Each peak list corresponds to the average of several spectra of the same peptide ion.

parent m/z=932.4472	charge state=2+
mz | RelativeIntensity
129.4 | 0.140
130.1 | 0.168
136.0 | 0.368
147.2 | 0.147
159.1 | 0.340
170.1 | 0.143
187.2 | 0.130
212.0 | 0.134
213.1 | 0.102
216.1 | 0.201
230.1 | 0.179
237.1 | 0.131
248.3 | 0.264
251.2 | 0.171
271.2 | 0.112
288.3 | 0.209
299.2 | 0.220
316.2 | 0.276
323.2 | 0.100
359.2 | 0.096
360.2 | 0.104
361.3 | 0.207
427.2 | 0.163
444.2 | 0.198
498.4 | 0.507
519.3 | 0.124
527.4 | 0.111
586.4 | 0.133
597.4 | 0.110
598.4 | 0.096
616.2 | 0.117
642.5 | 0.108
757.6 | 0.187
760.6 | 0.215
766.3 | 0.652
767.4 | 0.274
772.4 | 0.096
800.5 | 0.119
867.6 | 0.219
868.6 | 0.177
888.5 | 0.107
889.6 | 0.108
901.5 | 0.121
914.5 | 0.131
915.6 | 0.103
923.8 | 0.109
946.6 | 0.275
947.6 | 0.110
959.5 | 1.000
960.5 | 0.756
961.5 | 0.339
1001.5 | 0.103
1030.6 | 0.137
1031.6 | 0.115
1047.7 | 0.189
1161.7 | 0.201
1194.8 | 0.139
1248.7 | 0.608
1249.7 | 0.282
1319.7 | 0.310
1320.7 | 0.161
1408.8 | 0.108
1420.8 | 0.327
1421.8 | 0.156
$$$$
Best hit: WEQTASNTGEYVHLTK, high
Calculated monoisotopic mass: 1862.8799 Da
Stretches of unproven order: W1-E2
Matched peaks: y11+ 1248.7, y4+ 498.4, immonium Y 136.0, y13+ 1420.8, y12+ 1319.7, y11+ iso1 1249.7, b2+ 316.2, y8+ 946.6, y2+ 248.3, y6+ 760.6, a2+ 288.3, y3+ 361.3, y10+ 1161.7, b3+ 444.2, y9+ 1047.7, b3-NH3+ 427.2, y12+ iso1 1320.7, y13+ iso1 1421.8, y1+ 147.2, y9-NH3+ 1030.6, b8-NH3+ 901.5, b4-H2O+ 527.4, y5+ 597.4, y8+ iso1 947.6, p-H2O++ 923.8, y7+ 889.6

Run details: The origin of the sample is Zea mays. Fragmentation: HCD. Expect fragment mass errors of up to 0.5 m/z.